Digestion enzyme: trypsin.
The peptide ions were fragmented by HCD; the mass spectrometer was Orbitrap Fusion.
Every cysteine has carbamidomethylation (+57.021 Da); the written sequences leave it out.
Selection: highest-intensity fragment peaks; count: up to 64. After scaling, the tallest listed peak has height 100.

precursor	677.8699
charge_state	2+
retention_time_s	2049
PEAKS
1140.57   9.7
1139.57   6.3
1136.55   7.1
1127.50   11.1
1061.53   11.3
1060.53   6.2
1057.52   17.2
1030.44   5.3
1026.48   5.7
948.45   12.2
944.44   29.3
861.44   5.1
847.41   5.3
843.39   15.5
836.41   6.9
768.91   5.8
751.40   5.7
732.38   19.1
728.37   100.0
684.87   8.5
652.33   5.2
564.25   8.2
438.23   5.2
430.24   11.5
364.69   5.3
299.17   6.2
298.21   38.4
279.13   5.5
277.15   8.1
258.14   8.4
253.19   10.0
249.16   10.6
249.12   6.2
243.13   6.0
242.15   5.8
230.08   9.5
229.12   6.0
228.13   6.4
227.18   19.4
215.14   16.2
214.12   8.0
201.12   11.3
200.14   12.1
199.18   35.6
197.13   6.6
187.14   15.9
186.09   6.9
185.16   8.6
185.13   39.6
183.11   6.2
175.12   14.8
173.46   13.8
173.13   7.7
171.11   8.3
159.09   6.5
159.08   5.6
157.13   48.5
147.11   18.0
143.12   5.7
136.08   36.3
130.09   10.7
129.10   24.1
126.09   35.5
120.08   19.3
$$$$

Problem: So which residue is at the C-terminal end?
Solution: Arginine, i.e. R.

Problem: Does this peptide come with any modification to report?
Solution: No, there is none to report.

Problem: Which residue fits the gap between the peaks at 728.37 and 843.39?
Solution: The peaks are 115.02 apart, matching aspartate (D) with residue mass 115.03.

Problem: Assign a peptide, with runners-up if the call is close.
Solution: AIILTDPSNPTGR
Probability correct: 99%
Not ruled out: nothing close

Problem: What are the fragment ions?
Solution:
175.12	y1
430.24	y4
728.37	y7
364.69	y7^2+
843.39	y8
944.44	y9
1057.52	y10
185.13	b2
298.21	b3
157.13	a2